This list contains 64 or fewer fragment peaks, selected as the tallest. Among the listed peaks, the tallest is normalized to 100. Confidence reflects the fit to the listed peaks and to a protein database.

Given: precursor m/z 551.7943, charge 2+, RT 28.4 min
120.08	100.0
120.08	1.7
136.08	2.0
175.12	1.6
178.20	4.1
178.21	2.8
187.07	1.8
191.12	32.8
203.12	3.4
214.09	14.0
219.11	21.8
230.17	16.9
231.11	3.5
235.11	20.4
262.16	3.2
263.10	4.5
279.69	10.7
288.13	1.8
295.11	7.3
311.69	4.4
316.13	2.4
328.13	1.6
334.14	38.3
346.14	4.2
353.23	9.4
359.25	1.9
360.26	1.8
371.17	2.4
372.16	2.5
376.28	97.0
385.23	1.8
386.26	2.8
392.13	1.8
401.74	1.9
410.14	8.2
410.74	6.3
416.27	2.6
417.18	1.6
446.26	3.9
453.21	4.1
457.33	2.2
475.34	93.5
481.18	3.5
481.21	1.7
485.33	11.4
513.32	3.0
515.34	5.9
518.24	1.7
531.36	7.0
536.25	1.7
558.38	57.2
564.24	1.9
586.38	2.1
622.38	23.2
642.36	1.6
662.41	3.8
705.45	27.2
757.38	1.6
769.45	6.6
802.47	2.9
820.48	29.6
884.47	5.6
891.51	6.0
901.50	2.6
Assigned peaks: 376.28: y1, 475.34: y2, 622.38: y3, 769.45: y4, 385.23: y4++, 884.47: y5, 219.11: b2, 334.14: b3, 481.21: b4, 359.25: y1-NH3, 457.33: y2-H2O, 558.38: y3-CH4SO, 705.45: y4-CH4SO, 353.23: y4-CH4SO++, 820.48: y5-CH4SO, 891.51: y6-CH4SO, 316.13: b3-H2O, 564.24: b5-CH4SO, 191.12: a2, 453.21: a4, 187.07: AD internal, 235.11: DF-CO internal, 263.10: DF internal, 295.11: FM[+15.9949] internal, 410.14: DFM[+15.9949] internal, 481.18: ADFM[+15.9949] internal, 120.08: imm(F), 230.17: whole tag
Proposed peptide: FADFM[+15.9949]VK[+229.1629] - very strong, 99%
Modifications: oxidation on M5 and a TMT 6/10/11-plex tag on K7
Monoisotopic mass: 1101.5732 Da
Intensity explained: 83%
Backbone bonds with an ion: 5 of 6
Residues whose order the peaks leave open: F1-A2

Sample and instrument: The sample was taken from Mus musculus. Experimental condition: run type: fraction series; material: liver; genotype: Hlcs floxed; time: 24 h fasted; tmt mix: eGFP-injected control and iCre-injected Hlcs liver knockout; fraction: 1. The peptides result from digestion with trypsin. MS2 spectra: HCD, acquired on Orbitrap Fusion Lumos.